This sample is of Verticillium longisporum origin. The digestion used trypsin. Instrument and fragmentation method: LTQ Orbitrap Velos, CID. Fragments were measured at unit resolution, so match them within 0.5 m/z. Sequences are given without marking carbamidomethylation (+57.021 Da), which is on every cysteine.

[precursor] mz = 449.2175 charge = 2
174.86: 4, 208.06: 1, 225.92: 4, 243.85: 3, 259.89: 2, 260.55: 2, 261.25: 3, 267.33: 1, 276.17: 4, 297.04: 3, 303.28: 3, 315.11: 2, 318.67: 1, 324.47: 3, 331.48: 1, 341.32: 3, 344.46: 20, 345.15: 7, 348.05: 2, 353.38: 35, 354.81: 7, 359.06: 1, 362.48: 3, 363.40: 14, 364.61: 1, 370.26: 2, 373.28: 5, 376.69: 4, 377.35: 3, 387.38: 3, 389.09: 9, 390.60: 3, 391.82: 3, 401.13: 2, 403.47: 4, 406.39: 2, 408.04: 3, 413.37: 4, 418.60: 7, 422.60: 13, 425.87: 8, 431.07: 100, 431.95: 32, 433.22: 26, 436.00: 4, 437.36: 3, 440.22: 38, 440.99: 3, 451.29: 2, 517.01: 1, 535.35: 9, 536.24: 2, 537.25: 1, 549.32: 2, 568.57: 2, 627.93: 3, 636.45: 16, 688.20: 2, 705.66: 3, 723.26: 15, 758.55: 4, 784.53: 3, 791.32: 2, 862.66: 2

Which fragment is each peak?
276.17	y2
345.15	y3-H2O
353.38	y7-H2O++
363.40	y3
436.00	b5
440.22	p-H2O++
535.35	b6
536.24	b6 13C
549.32	y5
636.45	y6
723.26	y7 or b8

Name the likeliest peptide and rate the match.
SSSSSVSTR
Reliability: 0.99

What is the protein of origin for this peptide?
Neutral protease 2 like protein (HYQ45_012087, A0A8I3AN47), residues 221 to 229; the same sequence is also encoded elsewhere (other genes: 1).

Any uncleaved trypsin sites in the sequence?
There are none.